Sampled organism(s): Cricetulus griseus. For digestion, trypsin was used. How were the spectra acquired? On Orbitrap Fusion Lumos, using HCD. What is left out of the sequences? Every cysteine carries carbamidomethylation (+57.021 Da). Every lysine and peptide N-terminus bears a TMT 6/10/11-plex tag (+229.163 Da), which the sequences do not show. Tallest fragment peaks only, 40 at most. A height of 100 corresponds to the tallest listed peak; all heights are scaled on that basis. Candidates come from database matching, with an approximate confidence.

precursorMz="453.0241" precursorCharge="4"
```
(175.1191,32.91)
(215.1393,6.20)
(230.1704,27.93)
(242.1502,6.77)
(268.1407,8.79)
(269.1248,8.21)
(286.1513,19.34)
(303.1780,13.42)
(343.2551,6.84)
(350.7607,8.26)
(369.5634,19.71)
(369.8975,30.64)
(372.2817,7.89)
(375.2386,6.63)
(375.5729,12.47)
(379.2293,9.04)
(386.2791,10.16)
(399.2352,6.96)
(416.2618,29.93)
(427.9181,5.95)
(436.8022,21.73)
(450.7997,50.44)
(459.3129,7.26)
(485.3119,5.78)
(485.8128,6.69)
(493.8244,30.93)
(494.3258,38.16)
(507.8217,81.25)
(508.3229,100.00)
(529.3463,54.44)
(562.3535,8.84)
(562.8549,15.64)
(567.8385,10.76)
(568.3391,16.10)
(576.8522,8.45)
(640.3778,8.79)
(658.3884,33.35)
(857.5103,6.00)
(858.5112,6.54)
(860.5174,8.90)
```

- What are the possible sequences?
  1) LKAENHELLQR: 0.99

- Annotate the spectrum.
  175.1191 is y(1) | 230.1704 is whole tag | 242.1502 is internal-LQ | 286.1513 is y(2)-17 | 303.1780 is y(2) | 343.2551 is b(1) | 350.7607 is b(2)^2 | 386.2791 is b(3)^2 | 399.2352 is y(3)-17 | 416.2618 is y(3) | 450.7997 is b(4)^2 | 507.8217 is b(5)^2 | 508.3229 is b(5)^2+i | 529.3463 is y(4) | 567.8385 is b(6)-17^2 | 640.3778 is y(5)-18 | 658.3884 is y(5)

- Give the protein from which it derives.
  General vesicular transport factor p115 (Uso1, A0A9J7F096), residues 818 to 828; number of other genes with the same peptide: 1.

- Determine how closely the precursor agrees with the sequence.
  The theoretical value, m/z 453.0241, yields a relative error of -0.1 ppm.

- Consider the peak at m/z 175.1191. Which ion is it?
  The ion at m/z 175.1191 is y(1), corresponding to the last residue (R), charge 1+.